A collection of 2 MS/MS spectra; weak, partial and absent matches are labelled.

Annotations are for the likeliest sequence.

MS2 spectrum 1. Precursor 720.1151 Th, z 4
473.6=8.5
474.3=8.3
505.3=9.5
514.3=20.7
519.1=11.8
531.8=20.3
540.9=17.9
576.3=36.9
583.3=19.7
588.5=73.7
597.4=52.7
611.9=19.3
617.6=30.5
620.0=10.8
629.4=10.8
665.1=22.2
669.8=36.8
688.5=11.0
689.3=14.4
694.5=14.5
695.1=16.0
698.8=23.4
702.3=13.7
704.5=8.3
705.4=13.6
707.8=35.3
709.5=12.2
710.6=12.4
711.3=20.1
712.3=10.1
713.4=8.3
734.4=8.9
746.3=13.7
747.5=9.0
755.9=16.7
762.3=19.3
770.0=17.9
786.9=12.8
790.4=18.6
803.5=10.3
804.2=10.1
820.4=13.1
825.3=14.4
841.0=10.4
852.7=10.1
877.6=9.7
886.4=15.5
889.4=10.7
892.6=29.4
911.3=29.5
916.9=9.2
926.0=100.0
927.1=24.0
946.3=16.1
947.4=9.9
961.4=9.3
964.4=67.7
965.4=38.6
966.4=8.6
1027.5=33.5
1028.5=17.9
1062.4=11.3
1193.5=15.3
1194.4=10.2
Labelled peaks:
ion	m/z
y5	576.3
y6	689.3
y7	790.4
y8	889.4
y11 2+	620.0
y17 2+	877.6
y18 2+	926.0
y19 2+	961.4
b6	583.3
b7	746.3
b10	1027.5
b17 2+	820.4
y4 or y9 2+	519.1
y14 2+ or b16 2+	770.0
b10 iso1	1028.5
Suggested sequence: TTPPSVYPLAPGSAAQTN(+0.98)SM(+15.99)VTLGC(+57.02)LVK
Confidence in the match: moderate, 65%
Not ruled out: TTPPSVYPLAPGSAAQ(+0.98)TNSM(+15.99)VTLGC(+57.02)LVK (very weak, 30%)
Positional isomers that this scan does not fully resolve.

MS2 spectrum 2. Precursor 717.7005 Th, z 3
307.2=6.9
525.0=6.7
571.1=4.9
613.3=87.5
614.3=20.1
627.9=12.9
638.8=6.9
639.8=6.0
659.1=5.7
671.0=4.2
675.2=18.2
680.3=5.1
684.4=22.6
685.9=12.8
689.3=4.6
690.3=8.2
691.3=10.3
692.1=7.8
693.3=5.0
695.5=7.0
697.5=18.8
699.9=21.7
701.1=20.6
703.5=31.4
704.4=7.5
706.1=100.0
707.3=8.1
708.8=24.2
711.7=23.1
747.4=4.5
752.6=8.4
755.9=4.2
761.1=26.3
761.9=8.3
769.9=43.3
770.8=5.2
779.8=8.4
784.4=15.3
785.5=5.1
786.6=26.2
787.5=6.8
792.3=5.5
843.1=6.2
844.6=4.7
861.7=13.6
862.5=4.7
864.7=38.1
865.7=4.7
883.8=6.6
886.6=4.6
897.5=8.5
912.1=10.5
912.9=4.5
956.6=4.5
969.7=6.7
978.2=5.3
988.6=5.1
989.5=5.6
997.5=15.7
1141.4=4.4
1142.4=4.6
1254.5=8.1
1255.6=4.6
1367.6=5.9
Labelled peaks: no ion series assigned
Suggested sequence: no confident match

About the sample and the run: Digested with trypsin. Instrument: Orbitrap Fusion (fragmentation by CID). Expect fragment mass errors of up to 0.5 m/z.